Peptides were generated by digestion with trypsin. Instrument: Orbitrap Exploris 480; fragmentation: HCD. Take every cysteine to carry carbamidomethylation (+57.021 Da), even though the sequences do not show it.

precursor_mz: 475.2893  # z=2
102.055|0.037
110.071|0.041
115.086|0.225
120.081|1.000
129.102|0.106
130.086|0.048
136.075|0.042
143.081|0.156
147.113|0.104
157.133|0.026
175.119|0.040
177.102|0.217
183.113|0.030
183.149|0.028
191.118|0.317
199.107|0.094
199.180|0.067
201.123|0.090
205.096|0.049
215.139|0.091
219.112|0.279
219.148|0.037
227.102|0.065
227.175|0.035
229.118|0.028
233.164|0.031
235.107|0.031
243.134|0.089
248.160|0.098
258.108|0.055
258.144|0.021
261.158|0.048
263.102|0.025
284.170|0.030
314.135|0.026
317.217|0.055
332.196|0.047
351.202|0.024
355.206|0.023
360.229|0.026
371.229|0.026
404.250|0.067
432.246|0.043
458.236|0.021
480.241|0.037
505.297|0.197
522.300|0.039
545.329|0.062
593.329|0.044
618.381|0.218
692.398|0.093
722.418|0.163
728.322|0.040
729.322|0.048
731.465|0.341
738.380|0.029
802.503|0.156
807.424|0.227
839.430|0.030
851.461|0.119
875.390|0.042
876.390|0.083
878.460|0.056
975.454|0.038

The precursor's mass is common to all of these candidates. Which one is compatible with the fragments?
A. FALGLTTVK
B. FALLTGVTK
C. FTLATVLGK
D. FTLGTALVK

B
Totals of matched b and y ions: 6 for A, 9 for B, 3 for C and 2 for D.

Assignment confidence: 99%
Marked peaks: 147.113 [y1], 248.160 [y2], 404.250 [y4], 505.297 [y5], 618.381 [y6], 731.465 [y7], 802.503 [y8], 219.112 [b2], 332.196 [b3], 129.102 [y1-H2O], 130.086 [y1-NH3], 191.118 [a2], 183.113 [int(VT-H2O)], 199.180 [int(LL-CO)], 201.123 [int(VT)], 215.139 [int(LT)], 227.175 [int(LL)], 258.144 [int(TGV)], 371.229 [int(LTGV)], 120.081 [imm(F)]
Likely also present: AADFLDGIK [z=2] - 143.081 [b2], 258.108 [b3], 317.217 [y3], 432.246 [y4], 545.329 [y5], 692.398 [y6], 807.424 [y7], 878.460 [y8]